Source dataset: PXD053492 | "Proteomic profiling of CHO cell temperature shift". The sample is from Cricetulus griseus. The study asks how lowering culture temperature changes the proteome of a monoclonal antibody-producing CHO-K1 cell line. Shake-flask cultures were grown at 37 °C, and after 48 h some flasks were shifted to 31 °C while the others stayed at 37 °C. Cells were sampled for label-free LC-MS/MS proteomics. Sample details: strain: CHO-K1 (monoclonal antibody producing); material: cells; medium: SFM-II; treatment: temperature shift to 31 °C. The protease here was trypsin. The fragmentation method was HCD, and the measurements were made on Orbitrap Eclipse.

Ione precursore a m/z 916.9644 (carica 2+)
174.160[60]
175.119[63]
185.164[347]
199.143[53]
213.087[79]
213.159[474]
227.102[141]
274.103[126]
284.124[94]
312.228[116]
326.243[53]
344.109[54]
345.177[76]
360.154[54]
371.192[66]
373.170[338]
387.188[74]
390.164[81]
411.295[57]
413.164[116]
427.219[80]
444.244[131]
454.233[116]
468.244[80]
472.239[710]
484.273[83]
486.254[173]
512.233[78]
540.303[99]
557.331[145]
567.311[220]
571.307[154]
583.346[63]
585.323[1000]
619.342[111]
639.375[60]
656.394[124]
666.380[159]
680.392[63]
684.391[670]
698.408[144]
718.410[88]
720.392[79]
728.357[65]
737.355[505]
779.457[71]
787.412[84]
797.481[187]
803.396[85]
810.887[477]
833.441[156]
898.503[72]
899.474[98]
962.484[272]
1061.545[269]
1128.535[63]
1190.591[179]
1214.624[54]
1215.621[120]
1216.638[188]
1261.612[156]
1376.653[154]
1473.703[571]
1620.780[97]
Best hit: VIFPDAEVEDVTNSGLK
P(correct): 0.99
PTMs: none
Molecular formula: C81H129N19O29
Backbone bonds with an ion: 10 of 16
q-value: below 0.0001
Stretches of unproven order: V1-I2, T12-K17
Peaks accounted for: {"a2": 185.16, "b2": 213.16, "internal-PDA": 284.12, "internal-FPD": 360.15, "internal-PDAE": 413.16, "internal-PDAEV": 512.23, "y6": 619.34, "y7": 718.41, "y14-H2O++": 728.36, "y14++": 737.36, "y15++": 810.89, "y8": 833.44, "y9": 962.48, "y10": 1061.55, "y11": 1190.59, "y12": 1261.61, "y13": 1376.65, "y14": 1473.70, "y15": 1620.78}